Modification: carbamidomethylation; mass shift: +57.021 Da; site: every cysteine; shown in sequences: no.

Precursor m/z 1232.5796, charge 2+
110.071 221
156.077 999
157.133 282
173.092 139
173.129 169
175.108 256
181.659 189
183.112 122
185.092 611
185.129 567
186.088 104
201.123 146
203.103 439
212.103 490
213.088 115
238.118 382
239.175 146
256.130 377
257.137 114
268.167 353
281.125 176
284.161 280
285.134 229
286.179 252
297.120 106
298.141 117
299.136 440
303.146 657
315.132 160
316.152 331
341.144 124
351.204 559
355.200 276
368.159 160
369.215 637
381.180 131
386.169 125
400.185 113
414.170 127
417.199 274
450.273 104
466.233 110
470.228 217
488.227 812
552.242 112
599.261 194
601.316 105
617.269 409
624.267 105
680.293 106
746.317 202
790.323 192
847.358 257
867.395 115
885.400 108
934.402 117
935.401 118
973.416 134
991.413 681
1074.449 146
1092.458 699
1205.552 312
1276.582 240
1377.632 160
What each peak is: 156.08: y1; 488.23: y4; 1092.46: y10; 991.41: y9; 303.15: y2; 369.22: b4-H2O; 185.09: internal DP-CO; 185.13: b2; 212.10: internal PN; 299.14: internal PNS; 203.10: internal TT; 617.27: y5; 268.17: b3-H2O; 316.15: internal TVD; 1205.55: y11; 157.13: a2; 417.20: internal TTVD; 847.36: y7; 175.11: internal TT-CO; 286.18: b3; 1276.58: y12; 285.13: y2-H2O; 110.07: immonium H; 746.32: y6; 599.26: y5-H2O; 281.13: internal PNS-H2O; 173.13: internal TV-CO; 1377.63: y13; 315.13: internal EGQ; 201.12: internal TV; 1074.45: y10-H2O; 173.09: internal AT; 973.42: y9-H2O; 386.17: internal PNSS; 183.11: internal TV-H2O; 935.40: y8 13C; 934.40: y8; 298.14: internal TVD-H2O; 213.09: internal DP; 297.12: internal EGQ-H2O; 601.32: b6; 186.09: internal GQ
Likeliest peptide: IATTVDPNSSTTALTGSTEEGQFH, 99%
Bond coverage: 15 of 23 | From protein: Isocitrate lyase (icl, P9WKK7) | Precursor neutral mass: 2463.145 Da | Residues whose order the peaks leave open: I1-A2, T4-D6, P7-T11, G21-Q22

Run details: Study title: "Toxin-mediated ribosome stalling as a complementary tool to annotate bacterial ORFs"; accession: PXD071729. Species of origin: Mycobacterium tuberculosis H37Rv. Digestion: trypsin. The experiment used Orbitrap Eclipse as its mass spectrometer.